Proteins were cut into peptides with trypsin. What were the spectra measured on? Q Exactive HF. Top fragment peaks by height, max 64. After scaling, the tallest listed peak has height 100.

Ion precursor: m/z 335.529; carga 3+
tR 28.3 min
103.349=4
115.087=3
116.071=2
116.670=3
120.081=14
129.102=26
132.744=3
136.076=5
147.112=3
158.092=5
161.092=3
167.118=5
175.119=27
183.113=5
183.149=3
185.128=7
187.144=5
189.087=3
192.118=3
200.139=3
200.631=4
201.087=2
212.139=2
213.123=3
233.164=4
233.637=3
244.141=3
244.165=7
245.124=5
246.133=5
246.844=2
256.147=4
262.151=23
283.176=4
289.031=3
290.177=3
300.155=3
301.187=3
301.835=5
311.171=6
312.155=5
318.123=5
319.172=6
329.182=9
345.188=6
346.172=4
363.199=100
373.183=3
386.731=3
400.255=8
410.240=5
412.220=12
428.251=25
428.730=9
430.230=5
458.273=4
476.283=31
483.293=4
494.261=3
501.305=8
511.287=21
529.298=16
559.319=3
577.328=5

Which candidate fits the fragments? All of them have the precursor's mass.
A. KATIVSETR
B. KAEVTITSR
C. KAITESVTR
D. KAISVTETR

Chosen: B (KAEVTITSR). Matched b and y ion counts: 3 for A, 9 for B, 2 for C and 4 for D.

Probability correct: 99%
Marked peaks: 363.199 [y3] | 476.283 [y4] | 175.119 [y1] | 428.251 [b4] | 262.151 [y2] | 511.287 [b5-H2O] | 529.298 [b5] | 329.182 [b3] | 400.255 [a4] | 501.305 [a5] | 345.188 [y3-H2O] | 311.171 [b3-H2O] | 245.124 [y2-NH3] | 410.240 [b4-H2O] | 158.092 [y1-NH3] | 312.155 [b3-NH3] | 183.113 [b2-NH3] | 430.230 [y8-NH3++] | 577.328 [y5] | 458.273 [y4-H2O] | 346.172 [y3-NH3] | 256.147 [b5-H2O++] | 189.087 [TS internal] | 200.139 [b2] | 301.187 [a3] | 161.092 [TS-CO internal] | 559.319 [y5-H2O] | 244.141 [y2-H2O] | 300.155 [AEV internal] | 201.087 [AE internal]